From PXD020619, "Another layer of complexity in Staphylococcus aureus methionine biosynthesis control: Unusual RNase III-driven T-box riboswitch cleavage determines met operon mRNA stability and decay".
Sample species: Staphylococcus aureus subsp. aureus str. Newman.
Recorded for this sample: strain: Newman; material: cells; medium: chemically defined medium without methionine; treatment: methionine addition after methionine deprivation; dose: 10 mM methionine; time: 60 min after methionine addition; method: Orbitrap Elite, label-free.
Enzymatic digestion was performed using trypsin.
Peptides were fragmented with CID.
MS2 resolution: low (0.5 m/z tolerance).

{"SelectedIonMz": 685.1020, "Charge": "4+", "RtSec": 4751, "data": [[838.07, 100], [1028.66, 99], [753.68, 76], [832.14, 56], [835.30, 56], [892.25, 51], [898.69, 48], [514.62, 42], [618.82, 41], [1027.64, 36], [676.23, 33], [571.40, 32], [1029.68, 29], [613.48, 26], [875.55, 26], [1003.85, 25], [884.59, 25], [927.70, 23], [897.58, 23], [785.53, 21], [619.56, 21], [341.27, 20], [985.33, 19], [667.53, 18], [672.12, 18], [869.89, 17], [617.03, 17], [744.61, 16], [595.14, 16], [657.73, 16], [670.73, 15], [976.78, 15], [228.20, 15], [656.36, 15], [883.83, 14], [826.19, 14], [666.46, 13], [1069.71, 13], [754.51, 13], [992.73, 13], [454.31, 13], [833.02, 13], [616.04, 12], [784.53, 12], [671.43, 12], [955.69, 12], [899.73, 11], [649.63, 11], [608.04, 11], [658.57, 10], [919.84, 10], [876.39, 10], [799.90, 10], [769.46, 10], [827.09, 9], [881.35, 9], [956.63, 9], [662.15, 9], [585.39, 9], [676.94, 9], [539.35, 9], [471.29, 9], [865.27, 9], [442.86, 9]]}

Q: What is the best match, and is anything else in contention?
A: LLDKGEIDANYFQHTPYLNTEKK, 99%

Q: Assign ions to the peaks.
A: 992.73 is y8; 753.68 is y12^2; 835.30 is y13^2 +Y; 892.25 is y14^2 +N; 927.70 is y15^2 +A; 618.82 is y15^3; 985.33 is y16^2 +D; 838.07 is y21^3; 656.36 is b6; 769.46 is b7 +I; 884.59 is b8 +D; 442.86 is b8^2; 955.69 is b9 +A; 1069.71 is b10 +N; 617.03 is b11^2 +Y; 1003.85 is b17^2; 956.63 is b9 isotope

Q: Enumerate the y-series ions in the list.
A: y8, y12, y13, y14, y15, y16 and y21.

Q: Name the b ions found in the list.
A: b6, b7, b8, b9, b10, b11 and b17.